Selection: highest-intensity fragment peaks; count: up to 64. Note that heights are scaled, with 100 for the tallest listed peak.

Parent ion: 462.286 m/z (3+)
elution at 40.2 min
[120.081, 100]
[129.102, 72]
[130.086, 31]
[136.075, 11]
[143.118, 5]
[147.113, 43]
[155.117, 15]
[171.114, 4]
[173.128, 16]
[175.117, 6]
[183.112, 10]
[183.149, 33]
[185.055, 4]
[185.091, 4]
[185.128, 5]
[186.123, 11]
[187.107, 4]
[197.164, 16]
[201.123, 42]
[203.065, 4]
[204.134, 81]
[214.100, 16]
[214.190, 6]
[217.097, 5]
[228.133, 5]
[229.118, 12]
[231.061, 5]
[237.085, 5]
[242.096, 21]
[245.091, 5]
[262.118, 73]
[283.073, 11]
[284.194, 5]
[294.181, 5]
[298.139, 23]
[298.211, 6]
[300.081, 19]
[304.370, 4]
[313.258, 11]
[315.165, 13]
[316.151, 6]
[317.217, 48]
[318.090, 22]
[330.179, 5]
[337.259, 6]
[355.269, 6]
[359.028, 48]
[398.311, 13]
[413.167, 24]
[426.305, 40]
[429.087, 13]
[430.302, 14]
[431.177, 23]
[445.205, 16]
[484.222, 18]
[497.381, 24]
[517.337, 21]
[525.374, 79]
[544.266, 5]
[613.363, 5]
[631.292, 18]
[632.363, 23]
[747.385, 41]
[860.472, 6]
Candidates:
#1 KILAVLDN[Deamidated]SLIGK, very strong, 99%
Monoisotopic mass: 1383.8337 Da
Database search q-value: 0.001
Precursor neutral mass: 1383.836 Da
Annotation:
[120.081, 100] unknown
[129.102, 72] y1-H2O
[130.086, 31] y1-NH3
[136.075, 11] unknown
[143.118, 5] unknown
[147.113, 43] y1
[155.117, 15] unknown
[171.114, 4] unknown
[173.128, 16] unknown
[175.117, 6] unknown
[183.112, 10] unknown
[183.149, 33] unknown
[185.055, 4] unknown
[185.091, 4] unknown
[185.128, 5] unknown
[186.123, 11] y2-H2O
[187.107, 4] y2-NH3
[197.164, 16] unknown
[201.123, 42] unknown
[203.065, 4] unknown
[204.134, 81] y2
[214.100, 16] unknown
[214.190, 6] a2
[217.097, 5] unknown
[228.133, 5] unknown
[229.118, 12] unknown
[231.061, 5] unknown
[237.085, 5] unknown
[242.096, 21] unknown
[245.091, 5] unknown
[262.118, 73] unknown
[283.073, 11] unknown
[284.194, 5] int. LAV
[294.181, 5] unknown
[298.139, 23] int. N[Deamidated]SL-H2O
[298.211, 6] int. ILA
[300.081, 19] int. DN[Deamidated]S-H2O
[304.370, 4] unknown
[313.258, 11] unknown
[315.165, 13] unknown
[316.151, 6] int. N[Deamidated]SL
[317.217, 48] y3
[318.090, 22] int. DN[Deamidated]S
[330.179, 5] unknown
[337.259, 6] b3-H2O
[355.269, 6] b3
[359.028, 48] unknown
[398.311, 13] a4
[413.167, 24] unknown
[426.305, 40] b4
[429.087, 13] unknown
[430.302, 14] y4
[431.177, 23] int. LDN[Deamidated]S
[445.205, 16] unknown
[484.222, 18] unknown
[497.381, 24] a5
[517.337, 21] y5
[525.374, 79] b5
[544.266, 5] unknown
[613.363, 5] unknown
[631.292, 18] unknown
[632.363, 23] y6
[747.385, 41] y7
[860.472, 6] y8

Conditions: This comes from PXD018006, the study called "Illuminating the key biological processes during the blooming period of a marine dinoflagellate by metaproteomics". This sample is of Prorocentrum donghaiense origin. Recorded for this sample: material: cells (field phytoplankton); setting: coastal sea, dinoflagellate bloom area; extract: tryptic peptides, high-pH reversed-phase fraction. Proteins were proteolysed with trypsin. MS/MS on Q Exactive HF, fragmentation by HCD.